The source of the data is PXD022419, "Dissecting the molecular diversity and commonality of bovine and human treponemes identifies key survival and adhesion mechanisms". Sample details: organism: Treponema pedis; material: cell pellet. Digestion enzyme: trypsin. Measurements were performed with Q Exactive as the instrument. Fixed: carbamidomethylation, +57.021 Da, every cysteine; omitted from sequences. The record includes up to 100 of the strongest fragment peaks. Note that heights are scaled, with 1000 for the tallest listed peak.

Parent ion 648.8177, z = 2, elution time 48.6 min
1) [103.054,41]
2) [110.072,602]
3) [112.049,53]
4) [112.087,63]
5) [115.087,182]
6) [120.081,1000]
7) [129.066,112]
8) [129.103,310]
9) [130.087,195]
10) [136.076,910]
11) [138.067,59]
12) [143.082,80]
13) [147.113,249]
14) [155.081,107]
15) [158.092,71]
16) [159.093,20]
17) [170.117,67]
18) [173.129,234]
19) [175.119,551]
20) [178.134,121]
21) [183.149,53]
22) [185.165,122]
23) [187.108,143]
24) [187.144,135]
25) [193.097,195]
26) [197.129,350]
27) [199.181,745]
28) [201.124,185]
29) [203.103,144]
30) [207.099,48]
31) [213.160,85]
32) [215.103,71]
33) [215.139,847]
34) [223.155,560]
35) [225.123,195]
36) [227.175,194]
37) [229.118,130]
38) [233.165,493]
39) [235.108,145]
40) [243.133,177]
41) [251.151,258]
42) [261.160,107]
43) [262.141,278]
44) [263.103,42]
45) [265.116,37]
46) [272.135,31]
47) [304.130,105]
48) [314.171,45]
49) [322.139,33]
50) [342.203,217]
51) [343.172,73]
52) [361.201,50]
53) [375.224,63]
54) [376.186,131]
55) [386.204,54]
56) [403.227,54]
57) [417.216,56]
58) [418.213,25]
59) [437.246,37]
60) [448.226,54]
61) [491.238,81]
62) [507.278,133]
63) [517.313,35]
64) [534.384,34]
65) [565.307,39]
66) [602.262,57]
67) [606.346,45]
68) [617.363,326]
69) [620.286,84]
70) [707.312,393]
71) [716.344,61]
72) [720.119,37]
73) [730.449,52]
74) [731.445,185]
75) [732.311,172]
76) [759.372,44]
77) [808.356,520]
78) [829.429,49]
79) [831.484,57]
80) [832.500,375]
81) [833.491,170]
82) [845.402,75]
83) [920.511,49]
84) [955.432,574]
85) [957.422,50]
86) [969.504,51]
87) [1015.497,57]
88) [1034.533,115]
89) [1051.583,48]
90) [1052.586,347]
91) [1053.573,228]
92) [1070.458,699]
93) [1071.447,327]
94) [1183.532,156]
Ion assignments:
| m/z | ion |
|---|---|
| 175.12 | y_1 +R |
| 491.24 | y_4 +MAN |
| 620.29 | y_5 +E |
| 707.31 | y_6 +S |
| 808.36 | y_7 +T |
| 955.43 | y_8 +F |
| 1070.46 | y_9 +D |
| 1183.53 | y_10 +L |
| 227.18 | b_2 +IL |
| 342.20 | b_3 +D |
| 158.09 | y_1-NH3 |
| 272.14 | y_2-NH3 |
| 343.17 | y_3-NH3 |
| 602.26 | y_5-H2O |
| 199.18 | a_2 |
| 376.19 | internal LDF |
| 112.09 | imm R-NH3 |
| 120.08 | imm F |
Top hit: ILDFTSEMANR
How sure: almost certain, 99%
Chemical formula: C55H89N15O19S | Error: +2.2 ppm | Bonds covered: 8 of 10 | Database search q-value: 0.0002 | Order not fixed by the main ion series: M8-N10